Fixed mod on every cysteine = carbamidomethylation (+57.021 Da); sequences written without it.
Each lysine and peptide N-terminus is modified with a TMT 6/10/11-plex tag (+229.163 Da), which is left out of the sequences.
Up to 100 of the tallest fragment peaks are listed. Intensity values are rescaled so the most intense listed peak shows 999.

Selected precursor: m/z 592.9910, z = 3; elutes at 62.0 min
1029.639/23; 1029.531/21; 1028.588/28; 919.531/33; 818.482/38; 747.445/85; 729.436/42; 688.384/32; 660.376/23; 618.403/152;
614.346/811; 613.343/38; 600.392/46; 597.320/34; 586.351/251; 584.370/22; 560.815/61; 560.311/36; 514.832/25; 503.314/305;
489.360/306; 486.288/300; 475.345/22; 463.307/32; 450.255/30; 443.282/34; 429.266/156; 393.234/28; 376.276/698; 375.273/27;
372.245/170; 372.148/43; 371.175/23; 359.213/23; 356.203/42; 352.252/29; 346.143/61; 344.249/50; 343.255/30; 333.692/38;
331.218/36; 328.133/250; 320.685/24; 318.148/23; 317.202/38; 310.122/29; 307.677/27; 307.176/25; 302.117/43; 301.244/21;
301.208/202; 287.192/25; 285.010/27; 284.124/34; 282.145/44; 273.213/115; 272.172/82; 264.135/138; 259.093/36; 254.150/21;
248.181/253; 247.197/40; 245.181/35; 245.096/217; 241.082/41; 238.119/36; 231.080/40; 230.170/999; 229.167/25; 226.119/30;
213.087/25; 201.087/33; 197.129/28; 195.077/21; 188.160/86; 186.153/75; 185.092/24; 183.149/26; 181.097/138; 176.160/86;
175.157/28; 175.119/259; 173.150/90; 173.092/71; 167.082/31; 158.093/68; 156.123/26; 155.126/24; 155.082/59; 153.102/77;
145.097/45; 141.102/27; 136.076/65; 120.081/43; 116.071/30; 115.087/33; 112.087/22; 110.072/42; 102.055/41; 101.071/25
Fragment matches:
m/z 376.276: y1
m/z 489.360: y2
m/z 245.181: y2^2
m/z 618.403: y3
m/z 747.445: y4
m/z 818.482: y5
m/z 919.531: y6
m/z 301.208: b1
m/z 372.245: b2
m/z 429.266: b3
m/z 486.288: b4
m/z 614.346: b5
m/z 600.392: y3-H2O
m/z 729.436: y4-H2O
m/z 597.320: b5-NH3
m/z 273.213: a1
m/z 344.249: a2
m/z 586.351: a5
m/z 328.133: internal-PM[Oxidation]T-H2O
m/z 346.143: internal-PM[Oxidation]T
m/z 101.071: Q immonium
m/z 102.055: E immonium
m/z 230.170: intact tag
Putative peptide: AAGGQPM[Oxidation]TAEELK
Match confidence: 99%
PTMs: oxidation on M7; Chemical formula: C70[13C]8H131N17[15N]2O25S; Mass error: +1.0 ppm; Cleavages seen: 11 of 12; Observed mass: 1775.951 Da; Stretches of unproven order: P6-M7

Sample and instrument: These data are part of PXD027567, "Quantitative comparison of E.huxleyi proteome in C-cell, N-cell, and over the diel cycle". Species sampled: Emiliania huxleyi. The proteins were cleaved with trypsin. For these measurements the instrument was Q Exactive HF and fragmentation was done by HCD.